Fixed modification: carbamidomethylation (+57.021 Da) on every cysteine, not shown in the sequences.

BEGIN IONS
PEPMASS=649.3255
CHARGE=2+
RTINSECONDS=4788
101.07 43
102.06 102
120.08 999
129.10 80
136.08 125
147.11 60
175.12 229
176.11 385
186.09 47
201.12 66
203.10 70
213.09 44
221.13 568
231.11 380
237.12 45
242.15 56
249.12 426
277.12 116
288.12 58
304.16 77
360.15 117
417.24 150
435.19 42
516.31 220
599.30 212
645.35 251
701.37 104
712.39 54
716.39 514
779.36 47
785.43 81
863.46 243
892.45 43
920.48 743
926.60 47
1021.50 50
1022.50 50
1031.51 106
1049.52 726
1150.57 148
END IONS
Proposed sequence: FTEGFAEVLER - 0.99
PTMs: none
Calculated mass: 1296.6350 Da
Precursor mass error: +1.1 ppm
Matched intensity: 77%
From protein: Clu domain-containing protein (Mp_6g08800, A0AAF6BQ08)
Location: 362-372
Neutral mass: 1296.636 Da
Ion assignments: 102.06 immonium E, 120.08 immonium F, 175.12 y1+, 221.13 a2+, 231.11 b2-H2O+, 249.12 b2+, 288.12 TEG internal, 304.16 y2+, 360.15 b3-H2O+, 417.24 y3+, 435.19 b4+, 516.31 y4+, 645.35 y5+, 716.39 y6+, 863.46 y7+, 920.48 y8+, 1031.51 y9-H2O+, 1049.52 y9+, 1150.57 y10+

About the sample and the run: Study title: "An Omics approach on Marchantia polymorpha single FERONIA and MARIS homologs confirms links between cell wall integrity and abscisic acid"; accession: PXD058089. The sample is from Marchantia polymorpha. The sample: run type: fraction series; material: thallus with rhizoids; pooled conditions: Tak-1, Tak-2, Mpfer-1, Mpmri-1; extract: strong cation exchange fractionation; fraction: SCX fraction 6. Proteins were proteolysed with trypsin. Spectra were acquired by HCD fragmentation; the instrument was Q Exactive Plus.